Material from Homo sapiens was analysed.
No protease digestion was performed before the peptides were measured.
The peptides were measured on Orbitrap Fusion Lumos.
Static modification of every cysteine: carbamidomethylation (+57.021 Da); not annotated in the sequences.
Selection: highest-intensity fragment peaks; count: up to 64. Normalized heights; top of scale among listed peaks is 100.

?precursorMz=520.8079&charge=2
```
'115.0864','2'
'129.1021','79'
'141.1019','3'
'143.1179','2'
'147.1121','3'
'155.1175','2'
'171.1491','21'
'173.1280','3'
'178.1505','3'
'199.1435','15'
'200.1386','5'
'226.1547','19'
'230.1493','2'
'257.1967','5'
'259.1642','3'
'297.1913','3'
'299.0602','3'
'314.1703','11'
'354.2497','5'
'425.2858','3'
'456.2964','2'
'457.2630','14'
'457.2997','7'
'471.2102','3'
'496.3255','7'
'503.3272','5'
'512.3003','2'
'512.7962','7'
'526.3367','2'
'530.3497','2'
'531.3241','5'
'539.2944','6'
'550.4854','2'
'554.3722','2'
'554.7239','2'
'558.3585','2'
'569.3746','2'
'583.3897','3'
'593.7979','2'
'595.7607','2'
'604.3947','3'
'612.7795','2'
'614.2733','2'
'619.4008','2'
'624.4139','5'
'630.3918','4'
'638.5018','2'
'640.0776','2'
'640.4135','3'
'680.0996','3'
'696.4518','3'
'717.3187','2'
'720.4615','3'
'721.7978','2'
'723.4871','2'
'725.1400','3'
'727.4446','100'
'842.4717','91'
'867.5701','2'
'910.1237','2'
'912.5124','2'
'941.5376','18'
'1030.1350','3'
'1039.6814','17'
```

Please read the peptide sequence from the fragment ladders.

A neutral mass of 1039.601 Da follows from the precursor at m/z 520.8079 with charge 2+.

y-ion series, C-terminus onward, starting at 19.018 (water plus a proton):
y1 147.1121: +128.0943 = K
y? 531.3241: +384.2120 = a stretch of undetermined residues
y? 630.3918: +99.0677 = V
y? 727.4446: +97.0528 = P
y? 842.4717: +115.0271 = D
y? 941.5376: +99.0659 = V
Gap between the last y ion and the whole peptide (MH+): 99.07 = V

b series read N-terminus first; origin at a proton (1.007):
b2 199.1435: +198.1362 = a gap consistent with V + V
b3 314.1703: +115.0268 = D

That gives VVDPV<384.2120>K; these steps do not settle the rest.

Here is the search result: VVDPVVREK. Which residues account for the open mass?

384.2120: VRE, 384.212 by calculation
Total: 1039.603 Da calculated, 1039.601 Da from the precursor.

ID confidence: very high
Ion assignments:
- y1, 147.1121
- y4, 531.3241
- y5, 630.3918
- y6, 727.4446
- y7, 842.4717
- y8, 941.5376
- b2, 199.1435
- b3, 314.1703
- y1-H2O, 129.1021
- a2, 171.1491